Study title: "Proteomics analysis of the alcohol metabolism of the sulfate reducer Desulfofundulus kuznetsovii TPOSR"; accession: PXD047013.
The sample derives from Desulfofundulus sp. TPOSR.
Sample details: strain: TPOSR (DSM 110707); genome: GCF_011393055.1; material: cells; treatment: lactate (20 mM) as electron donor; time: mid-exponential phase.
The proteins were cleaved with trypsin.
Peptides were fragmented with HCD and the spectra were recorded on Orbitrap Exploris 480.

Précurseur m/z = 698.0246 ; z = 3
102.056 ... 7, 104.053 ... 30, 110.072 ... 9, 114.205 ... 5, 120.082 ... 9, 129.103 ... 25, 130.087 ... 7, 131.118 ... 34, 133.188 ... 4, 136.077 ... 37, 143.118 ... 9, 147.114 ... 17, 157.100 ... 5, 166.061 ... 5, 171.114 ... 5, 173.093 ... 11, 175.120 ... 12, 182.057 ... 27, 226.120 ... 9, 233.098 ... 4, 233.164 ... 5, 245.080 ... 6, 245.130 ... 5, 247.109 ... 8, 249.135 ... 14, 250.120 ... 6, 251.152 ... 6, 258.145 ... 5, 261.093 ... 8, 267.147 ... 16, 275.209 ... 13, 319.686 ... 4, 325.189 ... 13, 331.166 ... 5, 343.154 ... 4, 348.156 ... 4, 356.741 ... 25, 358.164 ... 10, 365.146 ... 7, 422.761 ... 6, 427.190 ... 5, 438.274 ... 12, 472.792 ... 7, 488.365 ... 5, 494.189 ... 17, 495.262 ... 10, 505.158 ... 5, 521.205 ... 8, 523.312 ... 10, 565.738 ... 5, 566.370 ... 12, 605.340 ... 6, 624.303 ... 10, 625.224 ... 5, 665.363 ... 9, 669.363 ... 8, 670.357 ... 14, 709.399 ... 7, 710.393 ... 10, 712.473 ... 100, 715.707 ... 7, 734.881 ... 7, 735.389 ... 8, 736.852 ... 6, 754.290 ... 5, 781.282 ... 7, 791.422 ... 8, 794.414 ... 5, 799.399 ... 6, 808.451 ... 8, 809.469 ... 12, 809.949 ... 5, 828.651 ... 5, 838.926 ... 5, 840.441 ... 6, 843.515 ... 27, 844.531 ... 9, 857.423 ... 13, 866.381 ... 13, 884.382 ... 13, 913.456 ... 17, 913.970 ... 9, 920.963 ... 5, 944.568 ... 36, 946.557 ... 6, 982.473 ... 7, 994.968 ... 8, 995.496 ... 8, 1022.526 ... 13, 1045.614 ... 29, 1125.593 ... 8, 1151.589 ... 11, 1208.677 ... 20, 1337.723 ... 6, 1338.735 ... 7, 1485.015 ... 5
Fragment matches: imm. E 102.056, imm. M 104.053, imm. H 110.072, y(1)-H2O 129.103, y(1)-NH3 130.087, imm. Y 136.077, y(1) 147.114, internal-PQ 226.120, internal-TM 233.098, internal-DE 245.080, b(2)-H2O 249.135, internal-EM 261.093, b(2) 267.147, y(2) 275.209, internal-PQV 325.189, y(6)^2+ 356.741, internal-LDE 358.164, internal-PQVL 438.274, y(8)^2+ 472.792, b(4) 495.262, y(9)^2+ 523.312, internal-PQVLK 566.370, b(5) 624.303, y(11)^2+ 669.363, y(6) 712.473, y(12)^2+ 734.881, y(12)^2+ iso1 735.389, y(13)^2+ 799.399, y(7) 843.515, b(7)-H2O 866.381, b(7) 884.382, y(15)^2+ 913.456, y(8) 944.568, y(9) 1045.614, y(10) 1208.677, y(11) 1337.723, y(11) iso1 1338.735
Candidates, best first:
* LH[Oxidation]LDEMEYTTMPQVLKK: secure
Elemental formula: C92H150N22O29S2
Monoisotopic mass: 2091.0380 Da
Explained intensity: 56%
Observed mass: 2091.052 Da
Residues the ladder does not order: L1-H2, L3-D4, P12-L15